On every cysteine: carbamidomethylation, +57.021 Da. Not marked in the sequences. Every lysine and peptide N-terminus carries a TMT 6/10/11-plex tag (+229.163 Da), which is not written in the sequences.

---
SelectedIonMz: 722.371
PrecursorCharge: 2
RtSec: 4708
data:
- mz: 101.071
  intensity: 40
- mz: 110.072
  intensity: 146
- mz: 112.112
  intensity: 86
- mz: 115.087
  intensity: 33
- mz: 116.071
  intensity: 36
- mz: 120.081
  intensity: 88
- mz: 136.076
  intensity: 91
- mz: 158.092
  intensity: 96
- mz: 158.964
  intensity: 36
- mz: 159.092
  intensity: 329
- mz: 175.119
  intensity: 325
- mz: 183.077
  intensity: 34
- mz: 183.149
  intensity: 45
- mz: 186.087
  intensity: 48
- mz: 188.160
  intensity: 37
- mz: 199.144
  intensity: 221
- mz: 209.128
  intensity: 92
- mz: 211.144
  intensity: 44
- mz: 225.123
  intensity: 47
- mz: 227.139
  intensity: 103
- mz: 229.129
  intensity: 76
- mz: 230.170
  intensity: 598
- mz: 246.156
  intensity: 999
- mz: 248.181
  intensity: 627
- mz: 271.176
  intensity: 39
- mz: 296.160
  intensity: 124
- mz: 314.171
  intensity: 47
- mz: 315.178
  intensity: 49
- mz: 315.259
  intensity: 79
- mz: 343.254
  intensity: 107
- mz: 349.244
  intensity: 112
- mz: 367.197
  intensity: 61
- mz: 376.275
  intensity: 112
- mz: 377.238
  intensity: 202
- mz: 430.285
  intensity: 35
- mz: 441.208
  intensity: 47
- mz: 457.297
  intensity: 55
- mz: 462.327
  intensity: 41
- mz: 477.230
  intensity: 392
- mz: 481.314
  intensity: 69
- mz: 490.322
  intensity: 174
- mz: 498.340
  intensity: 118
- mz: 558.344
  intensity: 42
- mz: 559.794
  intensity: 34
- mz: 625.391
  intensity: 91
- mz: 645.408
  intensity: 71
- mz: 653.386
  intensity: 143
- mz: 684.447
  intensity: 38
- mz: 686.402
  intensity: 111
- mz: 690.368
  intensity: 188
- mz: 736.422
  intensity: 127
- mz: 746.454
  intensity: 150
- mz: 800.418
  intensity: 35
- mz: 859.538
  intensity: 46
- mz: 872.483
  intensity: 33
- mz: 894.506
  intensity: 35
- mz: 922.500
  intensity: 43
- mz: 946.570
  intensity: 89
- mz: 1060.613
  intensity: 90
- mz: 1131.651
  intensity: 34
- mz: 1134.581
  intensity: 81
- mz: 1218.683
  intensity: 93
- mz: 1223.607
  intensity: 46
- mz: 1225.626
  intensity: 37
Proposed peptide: FLYM[+15.9949]WPN[+0.9840]AR
Confidence in the match: 90%
PTMs: oxidation on M4 and deamidation on N7
Molecular formula: C66[13C]4H99N14[15N]O16S
Intensity explained: 50%
Protein: Methylcrotonoyl-CoA carboxylase beta chain, mitochondrial (Mccc2, Q3ULD5)
Organism: Mus musculus
Residues whose order the peaks leave open: W5-N7
Annotated peaks:
120.08 → immonium F
136.08 → immonium Y
158.09 → y1-NH3
159.09 → immonium W
175.12 → y1
229.13 → y2-NH3
230.17 → cleaved tag
246.16 → y2
349.24 → a1
377.24 → b1
441.21 → y4-NH3
462.33 → a2
490.32 → b2
625.39 → a3
653.39 → b3
690.37 → precursor-CH4SO++
736.42 → b4-CH4SO
800.42 → b4
922.50 → b5-CH4SO
1134.58 → b7-CH4SO

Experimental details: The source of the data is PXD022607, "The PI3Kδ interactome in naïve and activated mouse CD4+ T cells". The biological material was derived from Mus musculus. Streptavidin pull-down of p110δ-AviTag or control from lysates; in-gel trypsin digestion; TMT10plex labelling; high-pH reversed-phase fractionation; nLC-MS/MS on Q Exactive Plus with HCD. The sample: material: CD4+ T cell blasts; extract: streptavidin affinity purification; mixed: p110δ-AviTag vs control pull-down, unstimulated vs TCR-stimulated. Proteins were cut into peptides with trypsin. Instrument: Q Exactive Plus; fragmentation: HCD.